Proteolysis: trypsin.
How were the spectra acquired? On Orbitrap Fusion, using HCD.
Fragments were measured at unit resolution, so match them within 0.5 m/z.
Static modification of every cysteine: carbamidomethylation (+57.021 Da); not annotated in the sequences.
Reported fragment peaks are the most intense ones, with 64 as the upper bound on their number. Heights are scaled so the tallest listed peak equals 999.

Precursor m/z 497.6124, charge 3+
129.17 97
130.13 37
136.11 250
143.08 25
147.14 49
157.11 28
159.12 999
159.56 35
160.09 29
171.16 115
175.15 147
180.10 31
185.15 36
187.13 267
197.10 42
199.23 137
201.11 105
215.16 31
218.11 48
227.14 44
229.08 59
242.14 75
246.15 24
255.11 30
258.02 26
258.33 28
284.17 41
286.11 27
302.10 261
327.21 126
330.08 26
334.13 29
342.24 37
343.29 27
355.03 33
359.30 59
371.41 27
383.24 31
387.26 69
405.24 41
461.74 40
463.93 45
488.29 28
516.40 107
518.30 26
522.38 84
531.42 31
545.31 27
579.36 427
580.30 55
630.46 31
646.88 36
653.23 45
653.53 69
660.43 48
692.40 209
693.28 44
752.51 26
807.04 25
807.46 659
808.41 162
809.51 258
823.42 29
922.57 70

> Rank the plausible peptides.
TPEGALIGVHEIVR
Estimated probability: 0.99

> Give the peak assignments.
y_7 = 809.51 | y_1 = 175.15 | b_2 = 199.23 | y_5(2+) = 327.21 | a_2 = 171.16 | y_4 = 516.40 | y_8 = 922.57 | y_3 = 387.26 | y_5 = 653.53 | y_7(2+) = 405.24 | y_12(2+) = 646.88 | y_1-18 = 157.11 | b_10(2+) = 488.29 | y_6 = 752.51